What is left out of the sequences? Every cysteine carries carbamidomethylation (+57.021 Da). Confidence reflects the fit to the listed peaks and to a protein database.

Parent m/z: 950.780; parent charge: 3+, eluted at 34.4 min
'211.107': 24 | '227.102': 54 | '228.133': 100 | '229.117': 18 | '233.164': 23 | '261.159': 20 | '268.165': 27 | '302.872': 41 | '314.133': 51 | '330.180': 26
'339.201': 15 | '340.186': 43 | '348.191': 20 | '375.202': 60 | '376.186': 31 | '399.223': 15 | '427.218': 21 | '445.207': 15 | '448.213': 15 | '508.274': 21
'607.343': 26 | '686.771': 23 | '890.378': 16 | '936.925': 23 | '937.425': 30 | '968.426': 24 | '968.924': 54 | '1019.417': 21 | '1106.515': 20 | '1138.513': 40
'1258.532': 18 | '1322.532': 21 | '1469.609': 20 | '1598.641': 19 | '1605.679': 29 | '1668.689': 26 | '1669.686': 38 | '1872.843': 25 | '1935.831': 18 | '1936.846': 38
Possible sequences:
1. LNFLSPELPAVAEFSTN[Deamidated]ETM[Oxidation]GHSADR (probable)
Explained intensity: 74%; Species: Mus musculus
Fragment ions: 448.213 y4; 890.378 y8; 1019.417 y9; 1322.532 y12; 1469.609 y13; 1598.641 y14; 1669.686 y15; 1936.846 y18; 968.924 y18++; 1138.513 y21++; 228.133 b2; 375.202 b3; 1258.532 y12-CH4SO; 1605.679 y15-CH4SO; 1872.843 y18-CH4SO; 936.925 y18-CH4SO++; 1106.515 y21-CH4SO++; 211.107 b2-NH3; 268.165 int(PAV); 314.133 int(SPE); 330.180 int(FLS-H2O); 339.201 int(PAVA); 340.186 int(PEL); 348.191 int(FLS); 427.218 int(LSPE); 508.274 int(PELPA); 607.343 int(PELPAV); 937.425 y18-CH4SO++ 13C

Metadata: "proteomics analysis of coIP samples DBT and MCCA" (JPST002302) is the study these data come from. Organism(s): Mus musculus. Conditions of this sample: genotype: wild type; treatment: anti-MCCA antibody pull-down. Peptides were produced with trypsin as the protease. Acquisition: HCD on Q Exactive.